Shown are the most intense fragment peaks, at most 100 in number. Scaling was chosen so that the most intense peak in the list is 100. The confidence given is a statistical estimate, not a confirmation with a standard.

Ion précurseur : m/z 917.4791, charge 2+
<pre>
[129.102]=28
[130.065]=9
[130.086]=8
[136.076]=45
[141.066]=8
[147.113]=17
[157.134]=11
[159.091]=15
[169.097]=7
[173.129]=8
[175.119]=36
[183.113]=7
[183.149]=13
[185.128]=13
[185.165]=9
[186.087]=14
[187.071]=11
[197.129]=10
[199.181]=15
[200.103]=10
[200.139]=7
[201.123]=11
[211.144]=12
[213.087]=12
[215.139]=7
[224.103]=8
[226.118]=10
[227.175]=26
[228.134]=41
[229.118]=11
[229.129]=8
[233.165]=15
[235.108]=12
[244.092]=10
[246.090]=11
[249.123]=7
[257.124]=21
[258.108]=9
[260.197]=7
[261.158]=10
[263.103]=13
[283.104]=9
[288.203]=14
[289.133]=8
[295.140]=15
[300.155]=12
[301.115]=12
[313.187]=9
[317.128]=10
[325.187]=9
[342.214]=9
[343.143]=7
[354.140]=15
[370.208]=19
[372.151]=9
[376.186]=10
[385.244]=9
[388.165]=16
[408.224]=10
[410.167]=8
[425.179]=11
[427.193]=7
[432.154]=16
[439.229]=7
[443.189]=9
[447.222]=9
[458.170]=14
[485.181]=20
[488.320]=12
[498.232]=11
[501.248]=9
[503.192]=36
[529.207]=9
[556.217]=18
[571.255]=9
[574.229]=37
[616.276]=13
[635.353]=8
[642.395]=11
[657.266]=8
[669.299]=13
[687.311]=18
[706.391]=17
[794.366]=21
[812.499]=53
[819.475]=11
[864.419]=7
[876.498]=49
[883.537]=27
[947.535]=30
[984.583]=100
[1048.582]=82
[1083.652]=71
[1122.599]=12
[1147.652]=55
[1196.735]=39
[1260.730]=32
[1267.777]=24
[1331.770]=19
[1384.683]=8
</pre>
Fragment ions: {"175.119": "y1", "186.087": "internal GGA", "187.071": "b2", "200.103": "internal GAA", "246.090": "internal MGG", "257.124": "internal GGAA", "288.203": "y2", "313.187": "internal GAAL", "317.128": "internal MGGA", "385.244": "internal ALVT", "432.154": "b5", "485.181": "b6-H2O", "488.320": "y4", "503.192": "b6", "556.217": "b7-H2O", "574.229": "b7", "635.353": "y5", "642.395": "y6-CH4SO", "669.299": "b8-H2O", "687.311": "b8", "706.391": "y6", "812.499": "y8-CH4SO", "819.475": "y7", "876.498": "y8", "883.537": "y9-CH4SO", "947.535": "y9", "984.583": "y10-CH4SO", "1048.582": "y10", "1083.652": "y11-CH4SO", "1147.652": "y11", "1196.735": "y12-CH4SO", "1260.730": "y12", "1267.777": "y13-CH4SO", "1331.770": "y13"}
Matches: {"ADMGGAALVTAGLAM[Oxidation]SILR": "high, 99%"}
Modified residues: oxidation on M15
Molecular formula: C77H136N22O25S2
Calculated mass: 1832.9488 Da
Backbone bonds with an ion: 14 of 18
From protein: Peptidase B (Aminopeptidase B) (pepB, B6EGY2)
Organism: Aliivibrio salmonicida
Residues whose order the peaks leave open: A1-D2, M3-G5, S16-I17

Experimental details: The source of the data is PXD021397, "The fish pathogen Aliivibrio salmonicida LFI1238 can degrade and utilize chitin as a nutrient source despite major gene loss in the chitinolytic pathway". The analysed material came from Aliivibrio salmonicida LFI1238. The digesting enzyme was trypsin. Mass spectrometer: Q Exactive. Fragmentation method: HCD.